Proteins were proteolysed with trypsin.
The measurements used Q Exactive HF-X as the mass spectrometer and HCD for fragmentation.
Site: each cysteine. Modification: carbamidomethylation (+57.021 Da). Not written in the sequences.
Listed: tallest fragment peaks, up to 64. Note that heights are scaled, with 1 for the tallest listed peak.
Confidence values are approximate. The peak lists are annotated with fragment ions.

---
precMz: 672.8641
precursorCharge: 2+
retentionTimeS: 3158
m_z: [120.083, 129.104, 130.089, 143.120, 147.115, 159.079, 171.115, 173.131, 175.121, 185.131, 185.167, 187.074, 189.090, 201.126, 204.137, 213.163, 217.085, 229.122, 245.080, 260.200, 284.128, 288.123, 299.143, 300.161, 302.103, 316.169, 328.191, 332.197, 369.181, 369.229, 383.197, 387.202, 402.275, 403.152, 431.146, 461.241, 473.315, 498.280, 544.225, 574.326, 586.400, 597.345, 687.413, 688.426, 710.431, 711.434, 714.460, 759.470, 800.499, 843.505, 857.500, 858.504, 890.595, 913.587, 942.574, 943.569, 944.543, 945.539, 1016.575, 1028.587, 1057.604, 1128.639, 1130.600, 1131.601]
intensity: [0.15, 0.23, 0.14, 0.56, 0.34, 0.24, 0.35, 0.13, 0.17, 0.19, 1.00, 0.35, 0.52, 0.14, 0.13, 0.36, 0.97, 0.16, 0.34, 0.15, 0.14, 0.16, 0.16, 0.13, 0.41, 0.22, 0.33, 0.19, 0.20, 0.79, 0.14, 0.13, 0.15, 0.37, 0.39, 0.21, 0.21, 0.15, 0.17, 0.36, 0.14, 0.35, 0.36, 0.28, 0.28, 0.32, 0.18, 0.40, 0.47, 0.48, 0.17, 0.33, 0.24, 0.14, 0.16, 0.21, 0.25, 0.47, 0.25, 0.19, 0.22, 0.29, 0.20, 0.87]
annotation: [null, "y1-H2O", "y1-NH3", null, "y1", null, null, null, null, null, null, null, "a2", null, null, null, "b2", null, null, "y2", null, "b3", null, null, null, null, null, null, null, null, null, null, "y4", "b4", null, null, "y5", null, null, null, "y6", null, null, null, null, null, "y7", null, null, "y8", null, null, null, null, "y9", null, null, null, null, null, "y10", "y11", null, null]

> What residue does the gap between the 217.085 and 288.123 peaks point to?
The spacing of 71.038 matches alanine (A), whose residue mass is 71.037.

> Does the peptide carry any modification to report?
None to report.

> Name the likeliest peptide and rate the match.
SEADVEQIAAALK [very high]
Further peaks fit a co-eluting peptide: VIDASFIVEPPR, charge 2, m/z 671.88; its peaks: 175.121 is y1 | 213.163 is b2 | 328.191 is b3 | 369.229 is y3 | 597.345 is y5 | 710.431 is y6 | 857.500 is y7 | 1130.600 is y10